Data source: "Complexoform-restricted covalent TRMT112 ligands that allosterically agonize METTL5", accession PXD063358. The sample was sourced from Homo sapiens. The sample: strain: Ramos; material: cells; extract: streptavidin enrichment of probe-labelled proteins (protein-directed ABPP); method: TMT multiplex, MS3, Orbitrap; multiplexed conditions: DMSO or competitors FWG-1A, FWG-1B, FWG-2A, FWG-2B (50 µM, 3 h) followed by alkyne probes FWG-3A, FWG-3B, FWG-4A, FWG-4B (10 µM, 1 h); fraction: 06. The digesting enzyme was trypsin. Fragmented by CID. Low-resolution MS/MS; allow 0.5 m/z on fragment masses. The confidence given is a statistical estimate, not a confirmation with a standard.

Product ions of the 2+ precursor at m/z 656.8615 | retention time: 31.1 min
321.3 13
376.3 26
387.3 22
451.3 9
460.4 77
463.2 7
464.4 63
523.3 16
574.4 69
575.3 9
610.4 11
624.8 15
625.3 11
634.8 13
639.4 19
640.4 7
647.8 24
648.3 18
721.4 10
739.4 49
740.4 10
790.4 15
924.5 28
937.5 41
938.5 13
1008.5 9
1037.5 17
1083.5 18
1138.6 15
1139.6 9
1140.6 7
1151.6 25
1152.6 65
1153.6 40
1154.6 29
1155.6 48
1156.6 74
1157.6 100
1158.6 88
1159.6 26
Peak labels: y5+ (574.4), b4+ (739.4), y8+ (937.5), b6+ (924.5), b1+ (376.3), precursor-H2O++ (647.8), b7+ (1037.5), b2+ (523.3), b8+ (1138.6), y7+ (790.4), y8+ iso1 (938.5), b3+ (610.4), b4+ iso1 (740.4), b4-H2O+ (721.4), b8+ iso1 (1139.6), y5+ iso1 (575.3)
Suggested sequence: (+304.21)-AFSEGQITR, 0.99
Calculated mass: 1311.7108 Da; Error: -1.8 ppm; Cleavages seen: 7 of 8; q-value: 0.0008; Order not fixed by the main ion series: G5-Q6